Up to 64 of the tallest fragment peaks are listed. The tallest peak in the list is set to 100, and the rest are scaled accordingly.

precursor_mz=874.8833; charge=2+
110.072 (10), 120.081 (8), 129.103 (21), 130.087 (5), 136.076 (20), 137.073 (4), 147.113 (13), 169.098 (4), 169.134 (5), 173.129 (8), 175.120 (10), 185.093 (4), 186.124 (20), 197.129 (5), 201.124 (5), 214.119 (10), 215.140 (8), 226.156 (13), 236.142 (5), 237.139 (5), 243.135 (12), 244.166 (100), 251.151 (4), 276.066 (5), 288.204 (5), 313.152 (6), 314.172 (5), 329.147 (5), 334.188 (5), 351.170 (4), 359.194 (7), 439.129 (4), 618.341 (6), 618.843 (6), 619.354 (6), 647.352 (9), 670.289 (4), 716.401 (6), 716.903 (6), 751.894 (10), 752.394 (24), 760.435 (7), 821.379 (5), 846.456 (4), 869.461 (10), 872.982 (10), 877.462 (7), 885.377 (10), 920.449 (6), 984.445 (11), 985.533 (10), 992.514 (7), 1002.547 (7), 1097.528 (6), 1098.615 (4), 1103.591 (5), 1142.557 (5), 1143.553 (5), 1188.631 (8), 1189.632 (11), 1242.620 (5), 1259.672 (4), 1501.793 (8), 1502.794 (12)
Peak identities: 120.081 (imm F), 129.103 (y1-H2O), 130.087 (y1-NH3), 136.076 (imm Y), 147.113 (y1), 186.124 (a2), 214.119 (b2), 329.147 (b3), 351.170 (y3), 670.289 (y6), 821.379 (y8-CH4SO), 885.377 (y8), 920.449 (y9-CH4SO), 984.445 (y9), 1097.528 (y10)
First choice: NVDC[+57.0215]YIVNTGDFM[+15.9949]GK
Assignment confidence: almost certain, 99%
Other candidates: -
Elemental formula: C74H113N19O26S2
Calculated mass: 1747.7546 Da
Matched intensity: 25%
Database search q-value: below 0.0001
Residues whose order the peaks leave open: N1-V2, C4-Y5, N8-T9, G10-F12, M13-G14

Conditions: Experimental condition: organism: mouse cecal microbiota; treatment: 100% U-13C glucose labelling; medium: deoxygenated M9 medium with 0.3 g/L sodium thioglycolate; setting: anaerobic incubation. Proteins were subjected to digestion with trypsin. Data were collected with HCD fragmentation on Orbitrap Fusion Lumos.